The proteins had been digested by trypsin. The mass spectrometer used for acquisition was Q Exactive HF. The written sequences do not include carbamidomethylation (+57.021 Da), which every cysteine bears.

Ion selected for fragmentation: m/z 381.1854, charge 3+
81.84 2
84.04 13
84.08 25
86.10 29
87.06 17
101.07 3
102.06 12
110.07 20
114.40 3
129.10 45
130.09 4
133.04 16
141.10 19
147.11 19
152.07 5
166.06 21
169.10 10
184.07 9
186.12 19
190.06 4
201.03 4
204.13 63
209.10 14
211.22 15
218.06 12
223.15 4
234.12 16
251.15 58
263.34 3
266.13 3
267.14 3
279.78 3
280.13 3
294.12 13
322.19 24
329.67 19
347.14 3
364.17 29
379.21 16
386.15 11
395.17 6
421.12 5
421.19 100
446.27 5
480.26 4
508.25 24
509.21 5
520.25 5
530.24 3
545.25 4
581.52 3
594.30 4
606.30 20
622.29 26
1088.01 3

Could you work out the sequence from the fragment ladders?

In neutral form, the 3+ precursor at m/z 381.1854 has a mass of 1140.534 Da.

y series (read from the C-terminus; start 19.018, water plus a proton):
y1 147.11: +128.09 = K
y2 204.13: +57.02 = G
y3 364.17: +160.04 = C(+57.02)
y4 421.19: +57.02 = G
y5 520.25: +99.06 = V
From the last y ion to the whole peptide (MH+): 621.29 = an unassigned stretch

b ions read from the N-terminal end; the starting point is a proton (1.007):
b2 251.15: +250.14 = perhaps H + L/I (order unknown)
b3 322.19: +71.04 = A
b4 379.21: +57.02 = G
b5 508.25: +129.04 = E
b6 622.29: +114.04 = N

Result: [250.14 Da]AGENVGCGK, incomplete where a mass is shown.

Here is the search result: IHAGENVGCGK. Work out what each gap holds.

The gap of 250.14 is IH, calculated 250.143.
The peptide's calculated mass is 1140.535 Da.

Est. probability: 99%
Annotated peaks: E-18 immonium at 84.04, K-17 immonium at 84.08, L/I immonium at 86.10, N immonium at 87.06, E immonium at 102.06, H immonium at 110.07, y1-18 at 129.10, y1-17 at 130.09, C(cam) immonium at 133.04, y1 at 147.11, y2-18 at 186.12, int GC-28 at 190.06, y2 at 204.13, int HA at 209.10, int GC at 218.06, a2 at 223.15, b2 at 251.15, int HAG at 266.13, b3 at 322.19, y3-17 at 347.14, y3 at 364.17, b4 at 379.21, int HAGE at 395.17, y4 at 421.19, a5 at 480.26, b5 at 508.25, y5 at 520.25, a6 at 594.30, b6 at 622.29